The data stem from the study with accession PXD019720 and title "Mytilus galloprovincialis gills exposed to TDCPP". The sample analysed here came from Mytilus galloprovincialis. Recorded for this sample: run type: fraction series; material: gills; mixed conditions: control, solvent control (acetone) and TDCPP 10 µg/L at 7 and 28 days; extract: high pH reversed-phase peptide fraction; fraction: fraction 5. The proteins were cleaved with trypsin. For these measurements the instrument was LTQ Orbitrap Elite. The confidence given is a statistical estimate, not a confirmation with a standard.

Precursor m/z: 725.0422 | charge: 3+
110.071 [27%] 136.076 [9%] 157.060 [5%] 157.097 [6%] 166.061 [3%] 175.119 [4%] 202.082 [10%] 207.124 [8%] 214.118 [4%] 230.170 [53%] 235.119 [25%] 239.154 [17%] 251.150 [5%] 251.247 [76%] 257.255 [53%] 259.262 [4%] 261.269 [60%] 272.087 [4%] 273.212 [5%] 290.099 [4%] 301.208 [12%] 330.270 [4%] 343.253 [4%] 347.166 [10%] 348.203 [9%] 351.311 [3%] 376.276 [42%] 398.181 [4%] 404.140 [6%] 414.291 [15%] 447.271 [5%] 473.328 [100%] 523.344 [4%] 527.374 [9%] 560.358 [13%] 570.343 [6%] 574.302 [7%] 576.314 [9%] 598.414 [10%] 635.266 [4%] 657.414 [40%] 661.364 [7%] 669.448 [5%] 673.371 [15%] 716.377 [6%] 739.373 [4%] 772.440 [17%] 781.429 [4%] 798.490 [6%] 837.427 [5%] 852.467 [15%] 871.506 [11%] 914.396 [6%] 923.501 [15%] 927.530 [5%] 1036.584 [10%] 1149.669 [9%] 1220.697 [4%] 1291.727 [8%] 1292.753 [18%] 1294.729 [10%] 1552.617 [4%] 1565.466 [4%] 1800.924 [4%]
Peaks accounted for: 376.276 -> y1 +K[+229.1629], 473.328 -> y2 +P, 560.358 -> y3 +S, 657.414 -> y4 +P, 202.082 -> b2 +NS, 404.140 -> b4 +SD, 914.396 -> b8, 272.087 -> b3-NH3, 290.099 -> internal SSD, 348.203 -> internal PHL, 398.181 -> internal YPH, 447.271 -> internal PHLV, 576.314 -> internal PHLVE, 110.071 -> H immonium, 136.076 -> Y immonium, 230.170 -> whole tag
Leading candidate: NSSDLYPHLVEFNPSPK[+229.1629]
ID confidence: fairly confident, 90%
Mods: a TMT 6/10/11-plex tag on K17; Theoretical neutral mass: 2172.1054 Da; Bond coverage: 7 of 16; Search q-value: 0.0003; From protein: Uncharacterized protein (MGAL_10B044163, A0A8B6CM42); Residues: 14-30; Organism: Mytilus galloprovincialis; Measured neutral mass: 2172.105 Da